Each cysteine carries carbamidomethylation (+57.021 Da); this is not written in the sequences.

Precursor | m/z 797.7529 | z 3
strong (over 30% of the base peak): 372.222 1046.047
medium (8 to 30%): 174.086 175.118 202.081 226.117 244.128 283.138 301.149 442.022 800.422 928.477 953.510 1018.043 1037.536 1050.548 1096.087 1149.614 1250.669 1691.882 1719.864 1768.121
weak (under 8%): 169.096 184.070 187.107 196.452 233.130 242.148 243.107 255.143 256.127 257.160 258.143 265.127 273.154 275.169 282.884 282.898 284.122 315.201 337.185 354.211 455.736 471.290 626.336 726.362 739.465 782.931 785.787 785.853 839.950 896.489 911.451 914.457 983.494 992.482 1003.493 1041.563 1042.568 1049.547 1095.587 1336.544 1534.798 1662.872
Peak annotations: 169.096 (int. PA); 174.086 (a2); 184.070 (b2-H2O); 187.107 (int. SV); 202.081 (b2); 226.117 (int. PQ); 242.148 (int. QI); 243.107 (int. QN); 244.128 (int. SVG); 257.160 (y2-H2O); 258.143 (y2-NH3); 273.154 (a3); 275.169 (y2); 283.138 (b3-H2O); 284.122 (b3-NH3); 301.149 (b3); 354.211 (y3-H2O); 372.222 (y3); 455.736 (y8-H2O^2); 471.290 (y4); 782.931 (y14^2); 800.422 (y7); 839.950 (y15^2); 896.489 (y16^2); 911.451 (y8-NH3); 928.477 (y8); 953.510 (y17^2); 983.494 (b9); 1037.536 (y19-NH3^2); 1041.563 (y9); 1042.568 (y9 13C); 1046.047 (y19^2); 1095.587 (y20^2)
Interpretation: NSVGQNINRPAAQIQSNQVPQK, probability 99%
Modified residues: none
Calculated mass: 2390.2415 Da
Bonds covered: 13 of 21
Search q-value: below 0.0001
From protein: RNA binding motif protein 33 (RBM33, A0A671VY49)
Position in protein: 1036-1057
Observed mass: 2390.237 Da

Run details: Source organism: Sparus aurata. Protease used: trypsin. What were the spectra measured on? Q Exactive.